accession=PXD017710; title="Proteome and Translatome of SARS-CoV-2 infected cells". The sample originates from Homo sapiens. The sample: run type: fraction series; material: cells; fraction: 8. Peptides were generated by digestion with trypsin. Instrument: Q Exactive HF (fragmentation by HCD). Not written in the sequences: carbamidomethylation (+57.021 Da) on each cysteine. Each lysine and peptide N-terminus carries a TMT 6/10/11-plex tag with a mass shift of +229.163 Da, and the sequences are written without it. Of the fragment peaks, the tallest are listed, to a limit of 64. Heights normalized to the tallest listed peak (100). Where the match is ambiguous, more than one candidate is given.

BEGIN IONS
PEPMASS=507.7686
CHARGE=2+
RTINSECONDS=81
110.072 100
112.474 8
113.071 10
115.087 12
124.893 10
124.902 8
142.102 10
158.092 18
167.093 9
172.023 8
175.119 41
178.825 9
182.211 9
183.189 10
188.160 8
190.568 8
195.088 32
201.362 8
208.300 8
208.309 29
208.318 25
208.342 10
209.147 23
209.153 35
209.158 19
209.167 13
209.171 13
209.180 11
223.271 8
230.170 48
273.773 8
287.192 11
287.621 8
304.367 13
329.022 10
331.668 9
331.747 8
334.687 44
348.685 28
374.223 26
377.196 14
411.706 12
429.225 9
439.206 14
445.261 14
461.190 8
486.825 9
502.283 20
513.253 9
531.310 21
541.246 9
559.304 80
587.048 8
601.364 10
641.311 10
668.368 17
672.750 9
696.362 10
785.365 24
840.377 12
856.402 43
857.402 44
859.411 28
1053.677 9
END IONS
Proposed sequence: GSAGGHGSR
Reliability: firm
Modified residues: only the fixed ones; Calculated mass: 1013.5205 Da; Precursor mass error: +2.1 ppm; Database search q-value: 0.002; Source protein: Eukaryotic translation initiation factor 4H (EIF4H, Q15056); Organism: Homo sapiens; Measured neutral mass: 1013.523 Da
Annotated peaks:
m/z 175.119: y1
m/z 513.253: y5
m/z 641.311: y7
m/z 287.192: b1
m/z 374.223: b2
m/z 445.261: b3
m/z 502.283: b4
m/z 559.304: b5
m/z 696.362: b6
m/z 348.685: b6++
m/z 377.196: b7++
m/z 158.092: y1-NH3
m/z 439.206: y4-NH3
m/z 411.706: b8-H2O++
m/z 531.310: a5
m/z 668.368: a6
m/z 110.072: imm(H)
m/z 230.170: intact tag